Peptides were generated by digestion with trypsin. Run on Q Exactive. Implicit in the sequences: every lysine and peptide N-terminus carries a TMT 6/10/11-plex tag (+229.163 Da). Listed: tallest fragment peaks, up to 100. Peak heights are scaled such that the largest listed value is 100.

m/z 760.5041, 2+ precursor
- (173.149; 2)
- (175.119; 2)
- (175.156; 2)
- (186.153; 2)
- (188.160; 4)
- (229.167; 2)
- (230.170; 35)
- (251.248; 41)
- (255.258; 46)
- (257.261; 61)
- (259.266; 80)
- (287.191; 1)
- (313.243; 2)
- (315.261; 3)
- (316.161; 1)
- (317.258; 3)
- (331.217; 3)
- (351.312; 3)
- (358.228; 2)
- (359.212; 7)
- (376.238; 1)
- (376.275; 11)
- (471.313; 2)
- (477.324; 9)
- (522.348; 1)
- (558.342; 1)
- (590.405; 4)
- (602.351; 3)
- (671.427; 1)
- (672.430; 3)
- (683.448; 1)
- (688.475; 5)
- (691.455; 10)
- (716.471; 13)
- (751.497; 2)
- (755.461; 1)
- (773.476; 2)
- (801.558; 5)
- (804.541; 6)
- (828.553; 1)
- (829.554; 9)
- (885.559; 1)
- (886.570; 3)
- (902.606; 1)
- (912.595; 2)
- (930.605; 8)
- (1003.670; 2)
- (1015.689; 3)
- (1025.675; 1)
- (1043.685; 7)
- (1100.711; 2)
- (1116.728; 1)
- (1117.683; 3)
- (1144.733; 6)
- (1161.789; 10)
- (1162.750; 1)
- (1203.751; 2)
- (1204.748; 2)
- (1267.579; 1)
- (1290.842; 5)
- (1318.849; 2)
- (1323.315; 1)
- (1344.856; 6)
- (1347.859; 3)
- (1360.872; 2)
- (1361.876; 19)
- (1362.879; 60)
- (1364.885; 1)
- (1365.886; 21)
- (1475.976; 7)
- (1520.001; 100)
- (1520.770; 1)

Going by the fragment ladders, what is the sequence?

The precursor appears at m/z 760.5041 with charge 2+; its neutral mass is 1518.994 Da.

Start at 19.018 (water plus a proton) and follow the y series from the C-terminus:
y1 376.275: +357.257 = K(+229.16)
y2 477.324: +101.049 = T
y3 590.405: +113.081 = L/I
y4 691.455: +101.050 = T
y5 804.541: +113.086 = L/I
y6 1161.789: +357.248 = K(+229.16)
Remainder from the last y ion to MH+: 358.21 = E with the terminal +229.16

b ions read from the N-terminal end; the starting point is a proton (1.007):
b1 359.212: +358.205 = E with the terminal +229.16
b2 716.471: +357.259 = K(+229.16)
b3 829.554: +113.083 = L/I
b4 930.605: +101.051 = T
b5 1043.685: +113.080 = L/I
b6 1144.733: +101.048 = T
The whole peptide (MH+ - H2O) lies 357.26 above the last b ion, matching K(+229.16)

We match the spectrum to EKLTLTK, calculated mass 1518.995 Da. Caveat: nothing in these steps tells L from I.

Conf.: 0.98
What each peak is:
cleaved tag	230.17
a1	331.22
b1	359.21
y1	376.28
y2	477.32
b5(2+)	522.35
y3	590.41
a2	688.48
y4	691.46
b2	716.47
parent-H2O(2+)	751.50
a3	801.56
y5	804.54
b3	829.55
a4	902.61
b4-H2O	912.60
b4	930.61
a5	1015.69
b5-H2O	1025.68
b5	1043.69
b6	1144.73
y6	1161.79
parent	1520.00